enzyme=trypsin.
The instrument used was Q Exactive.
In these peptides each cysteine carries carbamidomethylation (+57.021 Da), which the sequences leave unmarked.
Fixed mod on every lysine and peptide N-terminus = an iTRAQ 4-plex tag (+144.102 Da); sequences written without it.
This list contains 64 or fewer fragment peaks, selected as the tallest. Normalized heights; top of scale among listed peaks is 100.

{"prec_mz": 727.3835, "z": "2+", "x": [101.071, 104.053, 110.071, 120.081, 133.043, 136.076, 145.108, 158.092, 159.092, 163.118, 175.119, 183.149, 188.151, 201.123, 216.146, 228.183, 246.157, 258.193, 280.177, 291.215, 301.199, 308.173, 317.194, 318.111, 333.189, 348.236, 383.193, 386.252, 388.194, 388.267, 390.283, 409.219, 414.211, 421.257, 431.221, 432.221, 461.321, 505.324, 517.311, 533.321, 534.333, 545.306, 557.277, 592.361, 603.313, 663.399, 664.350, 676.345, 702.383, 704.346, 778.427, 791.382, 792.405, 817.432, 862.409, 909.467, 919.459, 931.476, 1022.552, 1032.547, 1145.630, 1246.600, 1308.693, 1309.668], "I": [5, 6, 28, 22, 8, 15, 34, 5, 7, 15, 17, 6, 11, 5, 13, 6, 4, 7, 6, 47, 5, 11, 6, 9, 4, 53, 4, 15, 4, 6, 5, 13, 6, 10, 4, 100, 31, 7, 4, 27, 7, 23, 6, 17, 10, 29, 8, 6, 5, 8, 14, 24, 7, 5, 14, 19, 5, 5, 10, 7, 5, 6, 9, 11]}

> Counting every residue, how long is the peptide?
Its length is 11 residues.

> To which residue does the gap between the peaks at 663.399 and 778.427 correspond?
Delta = 115.028; match: aspartate (D) (residue mass 115.027).

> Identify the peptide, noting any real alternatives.
ATDIMDAMLGK [near certain, 99%]

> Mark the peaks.
291.215 = y1 | 348.236 = y2 | 461.321 = y3 | 592.361 = y4 | 663.399 = y5 | 778.427 = y6 | 909.467 = y7 | 1022.552 = y8 | 216.146 = b1 | 317.194 = b2 | 432.221 = b3 | 545.306 = b4 | 676.345 = b5 | 862.409 = b7 | 414.211 = b3-H2O | 188.151 = a1 | 517.311 = a4 | 318.111 = int MDA | 104.053 = imm(M) | 145.108 = tag ion

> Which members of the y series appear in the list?
y1, y2, y3, y4, y5, y6, y7 and y8.

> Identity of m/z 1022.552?
The identity of the m/z 1022.552 peak is y8: the last 8 residues (IMDAMLGK), charge 1+.

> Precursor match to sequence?
Computed m/z 727.3853, giving -2.4 ppm error.

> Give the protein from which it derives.
A-kinase anchor protein 3 (Akap3, O88987), residues 372 to 382.